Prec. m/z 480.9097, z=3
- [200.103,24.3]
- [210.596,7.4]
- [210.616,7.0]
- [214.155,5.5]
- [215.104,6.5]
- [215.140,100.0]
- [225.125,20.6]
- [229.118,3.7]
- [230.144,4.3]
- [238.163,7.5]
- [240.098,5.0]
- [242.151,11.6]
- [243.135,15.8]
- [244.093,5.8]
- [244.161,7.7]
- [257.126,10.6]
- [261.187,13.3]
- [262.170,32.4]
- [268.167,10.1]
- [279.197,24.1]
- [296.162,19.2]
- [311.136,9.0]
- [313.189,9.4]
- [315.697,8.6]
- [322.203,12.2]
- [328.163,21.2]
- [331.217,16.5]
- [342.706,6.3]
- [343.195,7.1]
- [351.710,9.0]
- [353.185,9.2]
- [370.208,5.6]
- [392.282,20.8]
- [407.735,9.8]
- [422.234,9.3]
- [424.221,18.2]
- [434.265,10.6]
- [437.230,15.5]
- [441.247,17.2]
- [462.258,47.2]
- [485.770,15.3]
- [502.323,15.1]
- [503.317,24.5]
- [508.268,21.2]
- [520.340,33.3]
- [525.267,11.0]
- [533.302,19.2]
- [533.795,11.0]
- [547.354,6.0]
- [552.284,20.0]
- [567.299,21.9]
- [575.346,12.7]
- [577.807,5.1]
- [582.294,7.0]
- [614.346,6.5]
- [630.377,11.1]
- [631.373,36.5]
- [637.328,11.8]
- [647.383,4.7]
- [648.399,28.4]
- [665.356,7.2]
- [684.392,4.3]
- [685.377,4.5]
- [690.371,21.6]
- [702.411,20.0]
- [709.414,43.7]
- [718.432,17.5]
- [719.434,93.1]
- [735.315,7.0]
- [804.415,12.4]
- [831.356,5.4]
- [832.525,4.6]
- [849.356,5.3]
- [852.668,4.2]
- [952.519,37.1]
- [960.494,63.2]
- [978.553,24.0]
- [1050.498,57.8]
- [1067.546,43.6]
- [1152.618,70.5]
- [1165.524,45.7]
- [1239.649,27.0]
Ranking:
1) R[+6.0201]PAMLDNEADGNK[+4.0251] | very likely, 90%
PTMs: a heavy SILAC label on R1 and a SILAC label on K13
Molecular formula: C51[13C]6H91[2H]4N19O22S
Theoretical neutral mass: 1439.7072 Da
Cleavages seen: 8 of 12
Protein: Ubiquitin carboxyl-terminal hydrolase 7 (USP7, Q93009)
Taxon: Homo sapiens
Observed mass: 1439.707 Da
Peaks accounted for: {"y3": 322.203, "b3": 331.217, "a4": 434.265, "y4": 437.230, "b4": 462.258, "y5": 508.268, "a5": 547.354, "b5": 575.346, "b6": 690.371, "b7": 804.415, "y8-NH3": 849.356}

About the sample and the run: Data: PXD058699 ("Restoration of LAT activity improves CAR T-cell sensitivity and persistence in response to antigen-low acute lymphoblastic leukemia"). Sample organism: Homo sapiens. Proteolysis: trypsin. The data come from Q Exactive HF-X. Fragment peaks have been charge-reduced to 1+ wherever their charge could be determined.